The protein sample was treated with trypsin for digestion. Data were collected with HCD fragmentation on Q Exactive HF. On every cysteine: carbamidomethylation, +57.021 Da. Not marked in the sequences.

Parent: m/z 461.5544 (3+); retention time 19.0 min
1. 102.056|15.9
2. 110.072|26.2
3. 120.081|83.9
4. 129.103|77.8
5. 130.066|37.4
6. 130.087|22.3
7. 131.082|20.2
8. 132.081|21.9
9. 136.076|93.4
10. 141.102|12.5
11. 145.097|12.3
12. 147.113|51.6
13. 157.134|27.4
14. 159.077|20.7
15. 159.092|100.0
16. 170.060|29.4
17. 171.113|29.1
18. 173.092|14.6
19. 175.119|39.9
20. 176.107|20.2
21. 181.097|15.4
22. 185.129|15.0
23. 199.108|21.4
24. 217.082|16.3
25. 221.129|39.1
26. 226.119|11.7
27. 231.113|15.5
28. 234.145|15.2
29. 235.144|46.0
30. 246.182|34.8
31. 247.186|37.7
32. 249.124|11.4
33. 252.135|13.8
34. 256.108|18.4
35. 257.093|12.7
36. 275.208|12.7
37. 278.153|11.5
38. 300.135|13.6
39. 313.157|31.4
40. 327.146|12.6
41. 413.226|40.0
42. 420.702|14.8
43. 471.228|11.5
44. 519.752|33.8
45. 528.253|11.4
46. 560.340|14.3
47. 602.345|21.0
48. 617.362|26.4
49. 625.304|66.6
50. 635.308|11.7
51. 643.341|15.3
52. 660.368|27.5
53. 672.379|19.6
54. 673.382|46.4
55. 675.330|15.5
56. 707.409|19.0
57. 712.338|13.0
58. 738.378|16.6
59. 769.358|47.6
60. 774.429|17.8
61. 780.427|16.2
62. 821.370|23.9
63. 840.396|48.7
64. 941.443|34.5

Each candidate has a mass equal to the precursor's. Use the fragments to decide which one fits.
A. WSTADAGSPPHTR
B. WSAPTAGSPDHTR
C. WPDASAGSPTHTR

B. Matching b and y ions: 2 for A, 12 for B and 2 for C.

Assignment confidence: very high
Fragment matches: 159.09: immonium W | 625.30: y(5) | 840.40: y(8) | 769.36: y(7) | 413.23: y(3) | 175.12: y(1) | 941.44: y(9) | 519.75: y(10) 2+ | 313.16: y(5) 2+ | 110.07: immonium H | 256.11: b(2)-H2O | 420.70: y(8) 2+ | 712.34: y(6) | 327.15: b(3)-H2O | 471.23: y(9) 2+ | 528.25: y(4)